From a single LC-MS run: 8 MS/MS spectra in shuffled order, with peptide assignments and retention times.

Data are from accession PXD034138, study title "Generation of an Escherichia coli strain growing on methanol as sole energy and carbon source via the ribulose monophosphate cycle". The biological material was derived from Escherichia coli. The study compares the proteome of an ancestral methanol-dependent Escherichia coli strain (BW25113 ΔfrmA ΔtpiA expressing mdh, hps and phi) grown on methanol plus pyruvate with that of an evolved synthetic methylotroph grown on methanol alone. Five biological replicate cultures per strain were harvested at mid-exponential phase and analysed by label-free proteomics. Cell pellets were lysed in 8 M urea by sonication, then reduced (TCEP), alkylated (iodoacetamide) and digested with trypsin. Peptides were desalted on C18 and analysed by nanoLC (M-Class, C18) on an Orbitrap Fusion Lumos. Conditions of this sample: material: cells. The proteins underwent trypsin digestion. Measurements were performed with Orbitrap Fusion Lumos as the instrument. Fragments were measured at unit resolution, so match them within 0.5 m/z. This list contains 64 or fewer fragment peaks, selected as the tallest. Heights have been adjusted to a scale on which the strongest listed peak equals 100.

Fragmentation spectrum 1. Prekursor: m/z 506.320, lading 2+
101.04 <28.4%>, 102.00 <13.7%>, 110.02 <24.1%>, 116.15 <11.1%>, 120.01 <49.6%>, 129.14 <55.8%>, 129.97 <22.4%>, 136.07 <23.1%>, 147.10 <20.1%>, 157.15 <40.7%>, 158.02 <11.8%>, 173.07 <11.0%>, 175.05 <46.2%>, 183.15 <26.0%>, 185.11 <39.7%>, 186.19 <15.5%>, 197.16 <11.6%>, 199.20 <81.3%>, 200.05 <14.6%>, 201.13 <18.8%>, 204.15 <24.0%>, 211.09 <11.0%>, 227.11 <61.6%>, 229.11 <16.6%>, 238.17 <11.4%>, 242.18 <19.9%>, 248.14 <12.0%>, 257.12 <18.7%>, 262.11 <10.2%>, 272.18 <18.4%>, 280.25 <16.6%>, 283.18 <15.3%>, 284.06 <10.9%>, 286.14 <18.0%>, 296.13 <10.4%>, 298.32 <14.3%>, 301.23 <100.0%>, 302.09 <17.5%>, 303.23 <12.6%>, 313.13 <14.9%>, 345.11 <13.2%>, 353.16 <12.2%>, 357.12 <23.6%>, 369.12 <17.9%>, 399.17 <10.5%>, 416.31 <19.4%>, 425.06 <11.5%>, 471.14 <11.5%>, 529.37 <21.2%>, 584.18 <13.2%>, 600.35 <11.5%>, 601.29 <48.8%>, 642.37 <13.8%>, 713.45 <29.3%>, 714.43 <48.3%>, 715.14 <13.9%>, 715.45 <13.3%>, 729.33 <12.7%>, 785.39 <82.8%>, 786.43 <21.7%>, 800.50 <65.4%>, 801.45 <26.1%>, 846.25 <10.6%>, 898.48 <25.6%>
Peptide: LLAIQQLGR, near certain, 99%
Annotation: 175.05: y1 | 345.11: y3 | 601.29: y5 | 301.23: y5++ | 714.43: y6 | 785.39: y7 | 898.48: y8 | 227.11: b2 | 157.15: y1-H2O | 280.25: b3-H2O | 199.20: a2 | 786.43: y7 13C
tR = 90.6 min

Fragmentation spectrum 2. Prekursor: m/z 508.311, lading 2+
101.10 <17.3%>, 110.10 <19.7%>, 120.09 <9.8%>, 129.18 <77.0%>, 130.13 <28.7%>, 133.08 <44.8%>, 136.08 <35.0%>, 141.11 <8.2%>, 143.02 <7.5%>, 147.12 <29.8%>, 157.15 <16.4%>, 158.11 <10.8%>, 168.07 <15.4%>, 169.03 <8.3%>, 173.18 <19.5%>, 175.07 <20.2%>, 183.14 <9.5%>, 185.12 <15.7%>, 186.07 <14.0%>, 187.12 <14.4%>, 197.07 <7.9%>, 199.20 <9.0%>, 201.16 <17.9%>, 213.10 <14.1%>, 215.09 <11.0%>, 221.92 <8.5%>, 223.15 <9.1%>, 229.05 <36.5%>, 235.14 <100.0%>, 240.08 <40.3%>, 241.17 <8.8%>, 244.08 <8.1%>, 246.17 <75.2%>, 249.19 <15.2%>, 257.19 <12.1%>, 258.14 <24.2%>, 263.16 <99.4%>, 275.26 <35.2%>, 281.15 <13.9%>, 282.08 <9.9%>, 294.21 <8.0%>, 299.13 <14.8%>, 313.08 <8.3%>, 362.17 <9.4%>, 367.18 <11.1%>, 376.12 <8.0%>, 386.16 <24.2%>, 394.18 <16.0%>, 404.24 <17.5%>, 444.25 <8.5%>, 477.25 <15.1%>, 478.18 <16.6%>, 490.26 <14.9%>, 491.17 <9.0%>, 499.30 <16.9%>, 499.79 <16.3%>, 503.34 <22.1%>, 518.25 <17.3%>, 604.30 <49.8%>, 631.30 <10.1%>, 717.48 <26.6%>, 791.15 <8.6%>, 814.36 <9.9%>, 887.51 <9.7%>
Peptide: QGLLTVEKK, near certain, 99%
Annotation: 147.12: y1 | 275.26: y2 | 404.24: y3 | 503.34: y4 | 604.30: y5 | 717.48: y6 | 887.51: y8 | 444.25: y8++ | 186.07: b2 | 299.13: b3 | 129.18: y1-H2O | 257.19: y2-H2O | 168.07: b2-H2O | 281.15: b3-H2O | 394.18: b4-H2O | 101.10: a1 | 499.30: parent-H2O++
tR = 38.5 min

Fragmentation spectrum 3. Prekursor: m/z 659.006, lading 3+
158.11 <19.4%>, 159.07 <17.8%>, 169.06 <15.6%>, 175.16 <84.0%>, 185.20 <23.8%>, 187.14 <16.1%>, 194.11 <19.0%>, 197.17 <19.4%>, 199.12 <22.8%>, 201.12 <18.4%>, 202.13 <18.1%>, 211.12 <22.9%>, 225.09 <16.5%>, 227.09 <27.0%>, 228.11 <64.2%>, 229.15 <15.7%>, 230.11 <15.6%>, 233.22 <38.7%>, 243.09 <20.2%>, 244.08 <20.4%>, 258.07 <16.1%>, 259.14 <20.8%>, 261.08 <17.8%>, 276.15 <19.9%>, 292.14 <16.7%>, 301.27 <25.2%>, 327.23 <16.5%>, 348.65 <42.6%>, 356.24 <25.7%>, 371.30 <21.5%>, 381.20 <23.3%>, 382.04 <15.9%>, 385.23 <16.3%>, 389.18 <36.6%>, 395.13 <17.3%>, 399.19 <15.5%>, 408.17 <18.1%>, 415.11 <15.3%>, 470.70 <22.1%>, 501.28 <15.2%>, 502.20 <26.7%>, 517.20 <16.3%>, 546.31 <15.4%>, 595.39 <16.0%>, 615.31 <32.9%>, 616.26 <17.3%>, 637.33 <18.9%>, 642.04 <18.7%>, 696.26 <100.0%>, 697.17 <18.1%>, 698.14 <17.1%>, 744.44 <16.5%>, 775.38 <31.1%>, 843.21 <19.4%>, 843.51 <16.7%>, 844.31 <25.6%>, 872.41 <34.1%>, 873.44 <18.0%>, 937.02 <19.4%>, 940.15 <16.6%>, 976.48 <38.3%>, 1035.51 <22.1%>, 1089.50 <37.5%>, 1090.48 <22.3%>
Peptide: ASRHEDFPYQEILLTR, near certain, 99%
Annotation: 175.16: y1 | 276.15: y2 | 389.18: y3 | 502.20: y4 | 615.31: y5 | 744.44: y6 | 872.41: y7 | 1035.51: y8 | 696.26: b6 | 348.65: b6++ | 470.70: b8++ | 258.07: y2-H2O | 158.11: b3++ or y1-NH3 | 697.17: b6 13C | 873.44: y7 13C
tR = 105.4 min

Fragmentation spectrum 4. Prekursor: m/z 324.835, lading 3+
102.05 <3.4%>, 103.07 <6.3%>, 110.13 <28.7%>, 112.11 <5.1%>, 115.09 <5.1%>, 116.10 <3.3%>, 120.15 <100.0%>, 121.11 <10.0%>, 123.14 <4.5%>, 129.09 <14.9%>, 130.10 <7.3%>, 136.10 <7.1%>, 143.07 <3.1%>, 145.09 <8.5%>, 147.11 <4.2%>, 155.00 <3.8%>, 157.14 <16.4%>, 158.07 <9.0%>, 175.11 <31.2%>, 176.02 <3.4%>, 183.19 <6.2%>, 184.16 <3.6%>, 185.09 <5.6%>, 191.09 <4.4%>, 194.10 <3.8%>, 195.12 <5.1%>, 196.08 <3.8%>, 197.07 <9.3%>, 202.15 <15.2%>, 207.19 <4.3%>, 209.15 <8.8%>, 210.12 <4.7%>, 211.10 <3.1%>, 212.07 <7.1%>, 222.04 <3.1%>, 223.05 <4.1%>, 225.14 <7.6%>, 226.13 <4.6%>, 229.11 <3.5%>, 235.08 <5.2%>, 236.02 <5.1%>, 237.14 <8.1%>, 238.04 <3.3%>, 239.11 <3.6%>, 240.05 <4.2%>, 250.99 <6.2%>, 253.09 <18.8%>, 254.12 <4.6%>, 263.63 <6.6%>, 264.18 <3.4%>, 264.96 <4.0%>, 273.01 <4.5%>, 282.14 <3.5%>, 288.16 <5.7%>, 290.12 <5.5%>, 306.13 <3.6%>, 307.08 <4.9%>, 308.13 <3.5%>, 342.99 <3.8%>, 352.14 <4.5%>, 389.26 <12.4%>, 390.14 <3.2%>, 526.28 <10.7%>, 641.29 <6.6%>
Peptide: FAIDHVDR, near certain, 99%
Annotation: 175.11: y1 | 290.12: y2 | 389.26: y3 | 526.28: y4 | 641.29: y5 | 157.14: y1-H2O | 110.13: Imm-H | 120.15: Imm-F | 390.14: y3 13C
tR = 45.3 min

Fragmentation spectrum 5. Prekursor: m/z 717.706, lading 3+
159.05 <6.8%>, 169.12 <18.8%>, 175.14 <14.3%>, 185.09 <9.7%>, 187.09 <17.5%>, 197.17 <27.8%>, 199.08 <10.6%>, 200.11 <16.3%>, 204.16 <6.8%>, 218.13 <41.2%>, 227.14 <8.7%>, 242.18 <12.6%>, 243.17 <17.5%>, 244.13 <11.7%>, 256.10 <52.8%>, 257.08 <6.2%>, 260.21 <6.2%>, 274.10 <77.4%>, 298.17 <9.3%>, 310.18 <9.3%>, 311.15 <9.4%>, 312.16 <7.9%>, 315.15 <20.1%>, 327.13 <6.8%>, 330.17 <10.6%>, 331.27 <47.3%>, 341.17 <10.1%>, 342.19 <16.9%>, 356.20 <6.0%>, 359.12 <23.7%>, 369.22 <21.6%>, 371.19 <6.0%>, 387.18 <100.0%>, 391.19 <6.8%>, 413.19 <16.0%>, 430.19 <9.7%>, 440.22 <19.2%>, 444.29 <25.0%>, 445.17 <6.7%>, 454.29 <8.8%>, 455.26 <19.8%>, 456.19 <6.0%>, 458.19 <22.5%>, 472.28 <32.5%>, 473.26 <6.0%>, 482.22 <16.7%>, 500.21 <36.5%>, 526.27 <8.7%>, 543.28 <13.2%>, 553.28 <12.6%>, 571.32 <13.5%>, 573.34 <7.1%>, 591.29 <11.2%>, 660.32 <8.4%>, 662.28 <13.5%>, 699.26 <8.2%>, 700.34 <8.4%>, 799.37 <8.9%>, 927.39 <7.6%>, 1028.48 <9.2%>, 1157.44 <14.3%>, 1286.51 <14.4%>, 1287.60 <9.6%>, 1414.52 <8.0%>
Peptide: ADQIPVLKEETQHATVSER, near certain, 99%
Annotation: 175.14: y1 | 391.19: y3 | 591.29: y5 | 662.28: y6 | 799.37: y7 | 927.39: y8 | 1028.48: y9 | 1157.44: y10 | 1286.51: y11 | 543.28: y14+++ | 187.09: b2 | 315.15: b3 | 369.22: b7++ | 573.34: y5-H2O | 169.12: b2-H2O | 298.17: b3-NH3 | 553.28: b10-H2O++ | 159.05: a2 | 472.28: y12+++ or y4-H2O | 1287.60: y11 13C
tR = 66.5 min

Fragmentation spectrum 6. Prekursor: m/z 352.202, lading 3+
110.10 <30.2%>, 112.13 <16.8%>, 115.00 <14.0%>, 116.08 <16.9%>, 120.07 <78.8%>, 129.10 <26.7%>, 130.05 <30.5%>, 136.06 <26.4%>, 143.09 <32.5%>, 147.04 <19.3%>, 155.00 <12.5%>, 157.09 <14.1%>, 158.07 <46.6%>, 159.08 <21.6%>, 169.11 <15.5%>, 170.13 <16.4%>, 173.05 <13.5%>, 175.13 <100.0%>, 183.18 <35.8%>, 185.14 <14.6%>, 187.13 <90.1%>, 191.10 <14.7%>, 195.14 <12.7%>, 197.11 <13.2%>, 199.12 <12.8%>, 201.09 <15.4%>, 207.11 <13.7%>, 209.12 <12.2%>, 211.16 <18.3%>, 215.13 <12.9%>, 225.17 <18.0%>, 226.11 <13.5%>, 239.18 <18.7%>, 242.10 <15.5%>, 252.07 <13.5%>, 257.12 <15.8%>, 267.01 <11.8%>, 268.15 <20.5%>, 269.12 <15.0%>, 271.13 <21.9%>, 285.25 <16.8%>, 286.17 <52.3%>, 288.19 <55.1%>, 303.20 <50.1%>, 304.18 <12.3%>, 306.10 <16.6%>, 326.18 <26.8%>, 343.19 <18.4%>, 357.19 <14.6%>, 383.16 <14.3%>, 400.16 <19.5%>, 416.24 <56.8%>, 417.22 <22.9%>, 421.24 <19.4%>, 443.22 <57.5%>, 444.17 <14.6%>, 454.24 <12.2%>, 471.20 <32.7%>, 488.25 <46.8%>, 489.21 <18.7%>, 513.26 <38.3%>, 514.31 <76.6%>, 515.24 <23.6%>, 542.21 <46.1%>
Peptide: WRGAAPIQR, near certain, 99%
Annotation: 175.13: y1 | 303.20: y2 | 416.24: y3 | 513.26: y4 | 257.12: y4++ | 343.19: b2 | 400.16: b3 | 471.20: b4 | 542.21: b5 | 157.09: y1-H2O | 326.18: b2-NH3 | 383.16: b3-NH3
tR = 34.8 min

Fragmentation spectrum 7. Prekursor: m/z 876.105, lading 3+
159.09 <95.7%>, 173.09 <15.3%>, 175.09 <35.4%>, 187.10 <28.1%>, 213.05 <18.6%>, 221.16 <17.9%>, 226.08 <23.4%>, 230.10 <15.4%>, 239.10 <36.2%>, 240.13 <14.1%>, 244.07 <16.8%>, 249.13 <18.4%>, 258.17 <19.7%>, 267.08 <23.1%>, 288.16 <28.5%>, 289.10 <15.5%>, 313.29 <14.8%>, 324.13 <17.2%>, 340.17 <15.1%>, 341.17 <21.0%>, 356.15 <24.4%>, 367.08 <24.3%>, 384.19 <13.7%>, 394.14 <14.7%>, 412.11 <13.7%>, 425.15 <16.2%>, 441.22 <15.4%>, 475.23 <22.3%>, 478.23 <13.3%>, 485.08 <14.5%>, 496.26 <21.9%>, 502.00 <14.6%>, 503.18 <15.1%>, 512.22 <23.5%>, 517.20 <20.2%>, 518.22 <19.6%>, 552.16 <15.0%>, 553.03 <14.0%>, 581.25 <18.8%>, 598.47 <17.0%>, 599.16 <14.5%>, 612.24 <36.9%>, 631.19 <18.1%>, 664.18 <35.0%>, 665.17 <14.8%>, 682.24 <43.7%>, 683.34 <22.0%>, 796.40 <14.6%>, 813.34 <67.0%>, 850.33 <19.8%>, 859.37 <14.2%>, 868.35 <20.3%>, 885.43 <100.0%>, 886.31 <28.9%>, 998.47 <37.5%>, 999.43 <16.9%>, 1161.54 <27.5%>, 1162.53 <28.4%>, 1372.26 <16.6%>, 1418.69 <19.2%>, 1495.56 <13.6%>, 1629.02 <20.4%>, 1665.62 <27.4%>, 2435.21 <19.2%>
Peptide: SVAGEHTWPDKGSLYIATTHTQAR, near certain, 99%
Annotation: 175.09: y1 | 475.23: y4 | 612.24: y5 | 885.43: y8 | 998.47: y9 | 1161.54: y10 | 1418.69: y13 | 187.10: b2 | 258.17: b3 | 581.25: b6 | 682.24: b7 | 868.35: b8 | 356.15: y3-H2O | 796.40: y7-H2O | 664.18: b7-H2O | 850.33: b8-H2O | 230.10: a3 | 159.09: Imm-W | 665.17: b7-H2O 13C | 683.34: b7 13C | 886.31: y8 13C | 999.43: y9 13C
tR = 74.3 min

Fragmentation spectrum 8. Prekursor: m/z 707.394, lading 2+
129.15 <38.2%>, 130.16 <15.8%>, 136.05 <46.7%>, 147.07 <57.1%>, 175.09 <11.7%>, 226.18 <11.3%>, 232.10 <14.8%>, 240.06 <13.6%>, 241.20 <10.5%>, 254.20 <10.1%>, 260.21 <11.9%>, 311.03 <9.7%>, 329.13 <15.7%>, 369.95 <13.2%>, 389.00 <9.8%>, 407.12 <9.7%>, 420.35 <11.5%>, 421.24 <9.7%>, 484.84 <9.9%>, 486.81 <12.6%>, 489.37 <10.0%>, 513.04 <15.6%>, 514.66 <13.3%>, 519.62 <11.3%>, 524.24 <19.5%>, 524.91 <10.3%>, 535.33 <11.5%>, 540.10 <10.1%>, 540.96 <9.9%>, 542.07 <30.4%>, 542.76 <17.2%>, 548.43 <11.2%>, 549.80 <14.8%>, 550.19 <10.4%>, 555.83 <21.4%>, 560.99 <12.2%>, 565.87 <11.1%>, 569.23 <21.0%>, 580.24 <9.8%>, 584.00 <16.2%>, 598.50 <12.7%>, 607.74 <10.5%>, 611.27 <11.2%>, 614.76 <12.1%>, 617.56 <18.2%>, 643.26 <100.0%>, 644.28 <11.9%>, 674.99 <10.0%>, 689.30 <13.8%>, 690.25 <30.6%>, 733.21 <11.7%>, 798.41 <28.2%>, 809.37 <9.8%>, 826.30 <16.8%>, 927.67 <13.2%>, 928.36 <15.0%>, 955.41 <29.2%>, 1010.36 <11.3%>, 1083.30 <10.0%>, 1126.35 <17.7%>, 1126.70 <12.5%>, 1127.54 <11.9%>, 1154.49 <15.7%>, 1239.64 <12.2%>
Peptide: RKAEQAAAEQALK, near certain, 98%
Annotation: 147.07: y1 | 260.21: y2 | 826.30: b8 | 955.41: b9 | 1083.30: b10 | 542.07: b10++ | 1154.49: b11 | 809.37: b8-NH3 | 129.15: a1 | 1239.64: y12-H2O or a12
tR = 19.0 min